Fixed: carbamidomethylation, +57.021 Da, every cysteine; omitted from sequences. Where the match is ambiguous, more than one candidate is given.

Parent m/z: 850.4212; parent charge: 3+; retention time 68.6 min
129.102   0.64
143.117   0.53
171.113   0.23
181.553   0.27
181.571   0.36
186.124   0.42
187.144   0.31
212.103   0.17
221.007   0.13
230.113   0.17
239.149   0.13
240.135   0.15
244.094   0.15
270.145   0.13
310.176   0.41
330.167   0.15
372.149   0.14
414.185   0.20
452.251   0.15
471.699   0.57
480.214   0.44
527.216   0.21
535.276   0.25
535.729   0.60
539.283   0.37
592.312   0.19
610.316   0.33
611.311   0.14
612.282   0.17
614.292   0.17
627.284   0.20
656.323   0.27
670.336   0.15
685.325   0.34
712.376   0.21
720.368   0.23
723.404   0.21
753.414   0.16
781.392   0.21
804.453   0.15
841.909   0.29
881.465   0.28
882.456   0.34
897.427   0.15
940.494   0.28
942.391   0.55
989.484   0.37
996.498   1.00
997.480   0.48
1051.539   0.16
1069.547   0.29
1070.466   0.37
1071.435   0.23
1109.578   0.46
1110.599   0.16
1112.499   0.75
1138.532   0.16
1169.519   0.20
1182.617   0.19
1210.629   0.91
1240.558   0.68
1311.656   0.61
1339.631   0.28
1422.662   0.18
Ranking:
1. GLPNRDQTDDQVTIDSALATQKY, 99%
Modifications: none
Theoretical neutral mass: 2548.2405 Da
Precursor mass error: +0.5 ppm
Backbone bonds with an ion: 14 of 22
Source protein: Isocitrate dehydrogenase [NADP], mitochondrial (IDH2, P48735)
Species: Homo sapiens
Order not fixed by the main ion series: G1-L2, P3-Q7, S16-A17, T20-Q21, K22-Y23
Fragment annotation:
310.18 y2
539.28 y4
270.15 y4++
610.32 y5
723.40 y6
881.47 y8
996.50 y9
1109.58 y10
1210.63 y11
171.11 b2
781.39 b7
882.46 b8
997.48 b9
1112.50 b10
1240.56 b11
1339.63 b12
592.31 y5-H2O
1422.66 b13-H2O
143.12 a2
212.10 internal PN
230.11 internal QT
244.09 internal DQ
330.17 internal TID

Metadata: Source organism: Homo sapiens. Peptides were produced with chymotrypsin as the protease. Instrument: Orbitrap Eclipse; fragmentation: HCD.